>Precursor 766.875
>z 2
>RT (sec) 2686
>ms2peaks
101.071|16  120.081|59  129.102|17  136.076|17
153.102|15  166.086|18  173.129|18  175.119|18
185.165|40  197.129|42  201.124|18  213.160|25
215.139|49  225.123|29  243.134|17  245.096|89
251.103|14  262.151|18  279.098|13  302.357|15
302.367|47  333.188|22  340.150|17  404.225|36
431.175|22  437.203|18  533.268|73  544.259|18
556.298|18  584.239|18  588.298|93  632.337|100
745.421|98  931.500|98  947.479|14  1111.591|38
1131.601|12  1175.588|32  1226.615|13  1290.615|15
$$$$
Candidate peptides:
- EIDPM[Oxidation]WLVEAASR 0.99
Mods: oxidation on M5
Cleavages seen: 10 of 12
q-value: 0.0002
Peptide ends: one end was not made by the enzyme
Residues the ladder does not order: E1-I2, P4-M5
Ion assignments: 632.337: y6, 745.421: y7, 931.500: y8, 588.298: y10++, 245.096: internal PM[Oxidation], 533.268: y5, 215.139: a2, 185.165: internal LV-CO, 1111.591: y10-CH4SO, 404.225: y4, 1175.588: y10, 225.123: b2-H2O, 213.160: internal LV, 431.175: internal PM[Oxidation]W, 333.188: y3, 175.119: y1, 584.239: b5-H2O, 437.203: b4-H2O, 262.151: y2, 544.259: internal PM[Oxidation]WL, 556.298: y10-CH4SO++, 243.134: b2, 340.150: b3-H2O, 1290.615: y11, 1226.615: y11-CH4SO

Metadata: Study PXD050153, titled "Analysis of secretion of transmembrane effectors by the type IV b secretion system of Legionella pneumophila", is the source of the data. The sample analysed here came from Legionella pneumophila. Digested with trypsin. Acquisition: HCD on Q Exactive.